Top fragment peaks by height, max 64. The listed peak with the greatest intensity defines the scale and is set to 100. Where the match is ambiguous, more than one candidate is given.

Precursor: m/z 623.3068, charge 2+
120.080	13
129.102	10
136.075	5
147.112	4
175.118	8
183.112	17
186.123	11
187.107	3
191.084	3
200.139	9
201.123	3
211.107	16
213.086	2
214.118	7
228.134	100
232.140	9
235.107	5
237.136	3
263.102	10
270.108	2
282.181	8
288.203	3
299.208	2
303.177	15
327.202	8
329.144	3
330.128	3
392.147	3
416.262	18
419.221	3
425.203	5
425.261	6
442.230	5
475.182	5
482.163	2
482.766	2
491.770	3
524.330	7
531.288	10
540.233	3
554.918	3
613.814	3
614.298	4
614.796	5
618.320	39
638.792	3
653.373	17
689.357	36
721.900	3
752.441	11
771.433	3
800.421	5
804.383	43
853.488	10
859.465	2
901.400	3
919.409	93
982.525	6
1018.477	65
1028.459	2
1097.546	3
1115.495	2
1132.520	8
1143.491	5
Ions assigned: y1 175.118, y2 232.140, y3 303.177, y4 416.262, y5 531.288, y6 618.320, y7 689.357, y8 804.383, y9 919.409, y10 1018.477, y11 1132.520, b2 228.134, b3 327.202, b4 442.230, y9-18 901.400, y11-17 1115.495, b2-17 211.107, b4-17 425.203, b5-17 540.233, a2 200.139, a3 299.208, parent-18^2 614.298, parent-17^2 614.796, internal NV-28 186.123, internal NV 214.118, internal NVD 329.144, internal VDD 330.128
Top candidate: LNVDDASDIAGR [confident]
Chemical formula: C50H84N16O21
Mass error: -0.5 ppm
Cleavages seen: 11 of 11
Species: [Clostridium] asparagiforme
Neutral mass: 1244.599 Da
Order taken from the database: none
Probable second peptide in the scan: FDETVEVHIR [z=2] - b2 263.102, y2 288.203, b3 392.147, y3 425.261, y4 524.330, y5 653.373, y6 752.441, y7 853.488, y8 982.525

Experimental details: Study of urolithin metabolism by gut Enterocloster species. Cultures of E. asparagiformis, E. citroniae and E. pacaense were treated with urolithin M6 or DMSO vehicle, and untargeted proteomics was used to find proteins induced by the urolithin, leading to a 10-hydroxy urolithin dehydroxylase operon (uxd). Conditions of this sample: material: cell lysate; treatment: vehicle (DMSO); time: 4 h. Proteins were proteolysed with trypsin. Acquired on Orbitrap Fusion.